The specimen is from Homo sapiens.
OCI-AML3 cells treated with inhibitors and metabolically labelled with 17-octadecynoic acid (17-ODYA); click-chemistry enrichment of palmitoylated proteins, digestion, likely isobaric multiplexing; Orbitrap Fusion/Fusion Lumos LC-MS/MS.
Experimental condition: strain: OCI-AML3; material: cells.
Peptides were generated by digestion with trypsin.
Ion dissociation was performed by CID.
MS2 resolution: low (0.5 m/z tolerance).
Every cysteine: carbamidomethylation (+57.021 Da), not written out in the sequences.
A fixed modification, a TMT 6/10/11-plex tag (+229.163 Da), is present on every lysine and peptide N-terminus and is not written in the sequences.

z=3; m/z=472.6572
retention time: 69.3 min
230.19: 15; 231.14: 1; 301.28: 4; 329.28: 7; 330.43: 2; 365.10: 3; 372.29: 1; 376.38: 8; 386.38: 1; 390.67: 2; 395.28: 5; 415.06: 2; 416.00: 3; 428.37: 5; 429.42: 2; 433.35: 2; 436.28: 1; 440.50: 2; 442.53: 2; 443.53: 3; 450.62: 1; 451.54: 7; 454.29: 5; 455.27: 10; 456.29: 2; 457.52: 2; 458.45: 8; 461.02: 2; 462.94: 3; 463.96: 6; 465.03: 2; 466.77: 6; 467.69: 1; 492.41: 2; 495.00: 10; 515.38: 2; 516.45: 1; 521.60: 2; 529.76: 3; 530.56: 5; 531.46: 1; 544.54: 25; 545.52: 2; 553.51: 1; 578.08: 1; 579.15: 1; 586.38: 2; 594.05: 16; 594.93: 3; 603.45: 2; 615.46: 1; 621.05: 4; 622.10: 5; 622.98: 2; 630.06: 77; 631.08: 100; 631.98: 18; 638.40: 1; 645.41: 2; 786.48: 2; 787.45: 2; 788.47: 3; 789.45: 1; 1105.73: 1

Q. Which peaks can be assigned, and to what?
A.
- y1, 376.38
- y3²⁺, 416.00
- y4²⁺, 451.54
- y5²⁺, 495.00
- y6²⁺, 544.54
- b1, 329.28
- b2, 428.37
- b3, 515.38
- b4, 586.38
- y2-H2O, 455.27
- precursor-H2O³⁺, 466.77

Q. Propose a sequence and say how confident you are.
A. VVSAKPK (0.98)

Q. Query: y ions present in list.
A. y1, y3, y4, y5 and y6.

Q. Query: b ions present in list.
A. b1, b2, b3 and b4.

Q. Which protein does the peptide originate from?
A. NEDD4-like E3 ubiquitin-protein ligase WWP2 (WWP2, O00308), residues 24 to 30.

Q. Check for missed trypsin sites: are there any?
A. No missed sites.